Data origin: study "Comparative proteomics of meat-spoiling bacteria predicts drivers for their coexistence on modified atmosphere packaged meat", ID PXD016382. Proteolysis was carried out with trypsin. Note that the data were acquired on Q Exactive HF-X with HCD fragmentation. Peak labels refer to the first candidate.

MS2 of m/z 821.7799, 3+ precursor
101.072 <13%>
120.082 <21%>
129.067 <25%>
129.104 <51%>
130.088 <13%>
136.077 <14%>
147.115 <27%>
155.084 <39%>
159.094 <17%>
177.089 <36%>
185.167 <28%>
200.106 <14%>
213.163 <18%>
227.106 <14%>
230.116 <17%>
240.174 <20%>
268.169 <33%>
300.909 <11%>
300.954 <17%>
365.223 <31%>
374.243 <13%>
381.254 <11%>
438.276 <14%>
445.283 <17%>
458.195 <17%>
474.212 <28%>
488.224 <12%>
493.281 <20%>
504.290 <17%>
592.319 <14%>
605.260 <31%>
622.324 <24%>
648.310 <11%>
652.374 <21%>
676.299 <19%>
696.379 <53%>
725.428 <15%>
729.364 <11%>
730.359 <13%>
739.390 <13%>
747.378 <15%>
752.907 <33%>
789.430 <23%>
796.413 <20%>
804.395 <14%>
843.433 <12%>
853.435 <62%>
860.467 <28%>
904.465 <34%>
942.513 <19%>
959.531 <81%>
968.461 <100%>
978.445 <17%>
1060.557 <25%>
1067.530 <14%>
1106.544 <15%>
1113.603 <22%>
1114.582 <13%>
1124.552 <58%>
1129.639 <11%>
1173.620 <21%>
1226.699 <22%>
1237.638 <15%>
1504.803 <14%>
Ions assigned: 147.12 (y1), 374.24 (y3), 445.28 (y4), 592.32 (y5), 739.39 (y6), 796.41 (y7), 853.44 (y8), 968.46 (y9), 1067.53 (y10), 1124.55 (y11), 1237.64 (y12), 1504.80 (y15), 752.91 (y15(2+)), 213.16 (b2), 504.29 (b5), 860.47 (b8), 959.53 (b9), 1113.60 (b11), 1226.70 (b12), 129.10 (y1-H2O), 130.09 (y1-NH3), 789.43 (y8-CH4SO), 904.47 (y9-CH4SO), 1060.56 (y11-CH4SO), 1106.54 (y11-H2O), 1173.62 (y23-H2O(2+)), 843.43 (b8-NH3), 942.51 (b9-NH3), 185.17 (a2), 155.08 (internal PG), 268.17 (internal PGL), 381.25 (internal PGLL), 438.28 (internal PGLLG), 120.08 (Imm-F), 136.08 (Imm-Y)
Sequence: VIGYAIENVPGLLGVDGGFM[Oxidation]ANIK [confident]
Formula: C112H179N27O33S; Calculated monoisotopic mass: 2462.2879 Da; Mass error: +12.1 ppm; Bonds covered: 16 of 23